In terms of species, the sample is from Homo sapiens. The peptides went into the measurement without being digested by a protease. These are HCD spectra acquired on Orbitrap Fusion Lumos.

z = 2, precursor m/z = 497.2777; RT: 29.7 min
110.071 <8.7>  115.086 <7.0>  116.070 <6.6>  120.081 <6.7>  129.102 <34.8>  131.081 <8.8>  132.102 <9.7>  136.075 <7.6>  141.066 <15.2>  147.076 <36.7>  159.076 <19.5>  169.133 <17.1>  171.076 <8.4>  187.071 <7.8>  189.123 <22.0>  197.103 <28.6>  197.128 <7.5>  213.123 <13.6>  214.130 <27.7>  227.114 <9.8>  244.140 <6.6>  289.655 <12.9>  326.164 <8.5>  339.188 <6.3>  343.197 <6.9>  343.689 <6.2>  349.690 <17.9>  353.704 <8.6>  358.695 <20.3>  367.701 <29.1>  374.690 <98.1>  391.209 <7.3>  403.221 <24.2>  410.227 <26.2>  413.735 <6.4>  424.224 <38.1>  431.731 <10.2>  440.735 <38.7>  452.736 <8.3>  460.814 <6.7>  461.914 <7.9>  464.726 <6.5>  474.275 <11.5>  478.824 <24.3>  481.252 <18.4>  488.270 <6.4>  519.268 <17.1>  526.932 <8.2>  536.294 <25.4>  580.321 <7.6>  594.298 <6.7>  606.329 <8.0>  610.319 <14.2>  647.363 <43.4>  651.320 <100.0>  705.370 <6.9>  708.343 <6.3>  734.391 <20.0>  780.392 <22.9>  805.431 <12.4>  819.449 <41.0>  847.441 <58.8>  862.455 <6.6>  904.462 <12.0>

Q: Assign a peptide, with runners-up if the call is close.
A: SRFQKSAGL (confident, 99%)

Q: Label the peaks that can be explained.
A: 647.363: b5, 367.701: b6^2, 403.221: b7^2, 189.123: y2, 358.695: b6-H2O^2, 734.391: b6, 519.268: b4, 805.431: b7, 431.731: b8^2, 227.114: b2-NH3, 132.102: y1, 391.209: b3, 120.081: imm. F, 244.140: b2, 862.455: b8, 488.270: precursor-H2O^2

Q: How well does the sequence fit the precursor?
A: A theoretical m/z of 497.2774 puts the error at +0.5 ppm.

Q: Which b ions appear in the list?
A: b2, b3, b4, b5, b6, b7 and b8.